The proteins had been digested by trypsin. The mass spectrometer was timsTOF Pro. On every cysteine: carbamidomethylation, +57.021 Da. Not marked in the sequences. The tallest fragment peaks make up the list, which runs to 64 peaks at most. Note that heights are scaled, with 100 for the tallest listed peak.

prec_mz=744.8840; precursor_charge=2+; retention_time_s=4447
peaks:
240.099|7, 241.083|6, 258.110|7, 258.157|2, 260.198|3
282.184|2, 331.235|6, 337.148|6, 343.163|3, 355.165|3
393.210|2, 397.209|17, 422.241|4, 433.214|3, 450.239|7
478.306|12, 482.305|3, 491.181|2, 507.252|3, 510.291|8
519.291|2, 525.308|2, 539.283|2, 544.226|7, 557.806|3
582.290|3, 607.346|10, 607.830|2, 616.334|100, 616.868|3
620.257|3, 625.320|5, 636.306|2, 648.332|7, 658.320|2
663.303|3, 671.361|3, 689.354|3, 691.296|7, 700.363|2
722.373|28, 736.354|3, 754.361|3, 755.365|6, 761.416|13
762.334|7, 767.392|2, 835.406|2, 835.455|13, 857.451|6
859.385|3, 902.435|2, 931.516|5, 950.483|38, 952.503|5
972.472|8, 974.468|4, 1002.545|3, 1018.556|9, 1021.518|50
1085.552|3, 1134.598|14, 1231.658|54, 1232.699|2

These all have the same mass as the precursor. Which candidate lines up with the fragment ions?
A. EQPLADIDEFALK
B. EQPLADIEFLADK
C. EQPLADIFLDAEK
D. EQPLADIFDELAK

Choose A, EQPLADIDEFALK. Looking at matched b and y ions, we get 15 for A, 11 for B, 11 for C and 12 for D.

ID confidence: confident, 99%
Interpreted peaks:
ion	m/z
y2	260.198
y3	331.235
y4	478.306
y5	607.346
y6	722.373
y7	835.455
y8	950.483
y9	1021.518
y10	1134.598
y11	1231.658
y11^2+	616.334
b2	258.110
b3	355.165
b5	539.283
b7	767.392
y12-18^2+	671.361
b2-18	240.099
b2-17	241.083
b3-18	337.148
b4-18	450.239
b6-18	636.306
internal-PLA	282.184
internal-PLAD	397.209
internal-PLADI	510.291
internal-PLADID	625.320